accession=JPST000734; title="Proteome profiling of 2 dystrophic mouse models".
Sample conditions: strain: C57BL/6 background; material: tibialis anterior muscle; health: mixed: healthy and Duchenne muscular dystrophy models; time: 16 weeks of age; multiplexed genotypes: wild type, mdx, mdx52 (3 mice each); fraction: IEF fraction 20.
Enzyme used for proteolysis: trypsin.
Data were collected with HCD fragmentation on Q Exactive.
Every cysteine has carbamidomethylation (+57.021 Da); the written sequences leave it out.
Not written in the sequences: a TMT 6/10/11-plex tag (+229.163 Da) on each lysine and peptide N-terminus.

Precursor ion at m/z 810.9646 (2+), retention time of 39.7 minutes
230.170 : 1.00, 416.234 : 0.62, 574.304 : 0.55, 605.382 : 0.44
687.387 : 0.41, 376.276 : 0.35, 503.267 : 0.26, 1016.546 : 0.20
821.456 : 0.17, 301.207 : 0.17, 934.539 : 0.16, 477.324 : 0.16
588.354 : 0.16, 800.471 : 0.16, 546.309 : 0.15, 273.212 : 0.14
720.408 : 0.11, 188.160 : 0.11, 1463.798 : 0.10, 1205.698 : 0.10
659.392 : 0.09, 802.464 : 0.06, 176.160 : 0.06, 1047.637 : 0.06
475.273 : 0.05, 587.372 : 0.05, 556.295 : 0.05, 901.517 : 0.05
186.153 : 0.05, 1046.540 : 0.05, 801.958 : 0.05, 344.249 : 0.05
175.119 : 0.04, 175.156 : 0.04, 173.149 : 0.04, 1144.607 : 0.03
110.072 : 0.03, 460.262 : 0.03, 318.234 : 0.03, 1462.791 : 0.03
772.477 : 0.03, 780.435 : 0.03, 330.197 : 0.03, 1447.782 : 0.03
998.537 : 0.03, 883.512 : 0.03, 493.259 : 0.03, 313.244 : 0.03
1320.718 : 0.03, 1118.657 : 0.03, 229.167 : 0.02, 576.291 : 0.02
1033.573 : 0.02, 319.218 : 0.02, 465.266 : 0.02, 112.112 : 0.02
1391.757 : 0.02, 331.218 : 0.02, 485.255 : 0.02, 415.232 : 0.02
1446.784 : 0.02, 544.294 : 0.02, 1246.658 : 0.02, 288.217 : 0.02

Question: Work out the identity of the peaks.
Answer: 376.276 y1, 477.324 y2, 605.382 y3, 720.408 y4, 821.456 y5, 934.539 y6, 1118.657 y8, 1205.698 y9, 1320.718 y10, 301.207 b1, 416.234 b2, 503.267 b3, 574.304 b4, 687.387 b5, 800.471 b6, 901.517 b7, 1016.546 b8, 1144.607 b9, 587.372 y3-H2O, 588.354 y3-NH3, 485.255 b3-H2O, 556.295 b4-H2O, 883.512 b7-H2O, 998.537 b8-H2O, 273.212 a1, 475.273 a3, 546.309 a4, 659.392 a5, 772.477 a6, 801.958 prec-H2O++, 230.170 tag ion, 802.464 prec-H2O++ 13C

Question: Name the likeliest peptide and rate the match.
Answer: ADSAILTDQTK
Confidence: 99%

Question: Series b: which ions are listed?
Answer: b1, b2, b3, b4, b5, b6, b7, b8 and b9.

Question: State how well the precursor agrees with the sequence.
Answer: The calculated m/z comes out at 810.9641, for an error of +0.6 ppm.

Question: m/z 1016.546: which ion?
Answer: m/z 1016.546 is due to b8, that is, the first 8 residues (ADSAILTD), charge 1+.